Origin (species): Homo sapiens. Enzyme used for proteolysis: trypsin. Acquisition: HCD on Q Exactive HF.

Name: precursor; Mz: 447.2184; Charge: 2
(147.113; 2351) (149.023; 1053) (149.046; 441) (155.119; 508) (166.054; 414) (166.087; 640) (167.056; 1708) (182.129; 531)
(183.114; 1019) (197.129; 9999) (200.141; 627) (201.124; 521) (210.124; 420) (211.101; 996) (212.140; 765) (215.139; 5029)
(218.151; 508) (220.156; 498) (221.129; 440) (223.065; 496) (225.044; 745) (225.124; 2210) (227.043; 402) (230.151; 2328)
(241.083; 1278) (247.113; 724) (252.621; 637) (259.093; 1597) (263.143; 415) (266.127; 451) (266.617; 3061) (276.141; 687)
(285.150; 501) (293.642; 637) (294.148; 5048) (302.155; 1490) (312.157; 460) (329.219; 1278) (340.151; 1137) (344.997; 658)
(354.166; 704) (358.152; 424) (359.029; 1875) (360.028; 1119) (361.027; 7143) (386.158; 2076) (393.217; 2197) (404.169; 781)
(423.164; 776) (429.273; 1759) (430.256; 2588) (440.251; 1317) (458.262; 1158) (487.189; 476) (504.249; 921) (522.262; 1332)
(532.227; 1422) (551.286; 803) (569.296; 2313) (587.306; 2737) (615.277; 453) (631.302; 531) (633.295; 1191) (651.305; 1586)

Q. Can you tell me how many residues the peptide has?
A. The peptide is 7 residues long.

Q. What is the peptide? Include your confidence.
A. ELEEVM(ox)K, very high, 99%

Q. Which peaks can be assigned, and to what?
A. {"294.148": "y2", "215.139": "a2", "587.306": "y5-CH4SO", "147.113": "y1", "230.151": "y2-CH4SO", "225.124": "b2-H2O", "393.217": "y3", "651.305": "y5", "522.262": "y4", "329.219": "y3-CH4SO", "633.295": "y5-H2O", "458.262": "y4-CH4SO", "504.249": "y4-H2O", "354.166": "b3-H2O", "276.141": "y2-H2O"}

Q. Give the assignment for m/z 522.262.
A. The peak at m/z 522.262 belongs to y4, i.e. the last 4 residues (EVMK), charge 1+.

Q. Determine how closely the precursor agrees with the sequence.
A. Computed m/z 447.2179, giving +1.2 ppm error.